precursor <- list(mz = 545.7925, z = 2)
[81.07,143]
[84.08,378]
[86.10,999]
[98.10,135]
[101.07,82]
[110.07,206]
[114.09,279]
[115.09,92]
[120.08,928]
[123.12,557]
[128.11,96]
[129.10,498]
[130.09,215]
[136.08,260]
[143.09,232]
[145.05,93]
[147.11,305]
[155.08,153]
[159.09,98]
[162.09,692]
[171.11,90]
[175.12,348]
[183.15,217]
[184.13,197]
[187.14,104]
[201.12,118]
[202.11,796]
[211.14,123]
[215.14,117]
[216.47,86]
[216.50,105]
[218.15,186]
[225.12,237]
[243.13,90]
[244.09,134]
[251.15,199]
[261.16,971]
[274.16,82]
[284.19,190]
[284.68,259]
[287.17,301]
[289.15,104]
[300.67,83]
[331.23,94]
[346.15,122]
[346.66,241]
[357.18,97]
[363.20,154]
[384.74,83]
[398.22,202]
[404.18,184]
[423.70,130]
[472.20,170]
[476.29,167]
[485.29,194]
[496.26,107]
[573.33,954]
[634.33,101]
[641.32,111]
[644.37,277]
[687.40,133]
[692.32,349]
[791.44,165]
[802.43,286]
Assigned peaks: y(1) +K at 147.11 | y(2) +A at 218.15 | y(3) +I at 331.23 | y(6) +LNE at 687.40 | y(7) +D at 802.43 | b(2) +[Delta:H(2)C(2)]-VY at 289.15 | b(3) +D at 404.18 | y(1)-H2O at 129.10 | y(1)-NH3 at 130.09 | y(2)-NH3 at 201.12 | a(1) at 98.10 | a(2) at 261.16 | LNE internal at 357.18 | DLNE internal at 472.20 | imm K-NH3 at 84.08 | imm L/I at 86.10 | imm Y at 136.08
Proposed peptide: [Delta:H(2)C(2)]-VYDLNEIAK (65%)

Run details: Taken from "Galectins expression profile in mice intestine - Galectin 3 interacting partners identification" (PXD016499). Biological source: Mus musculus. Experimental condition: strain: C57BL/6; material: jejunum enterocytes. The peptides result from digestion with trypsin. Fragmentation = HCD.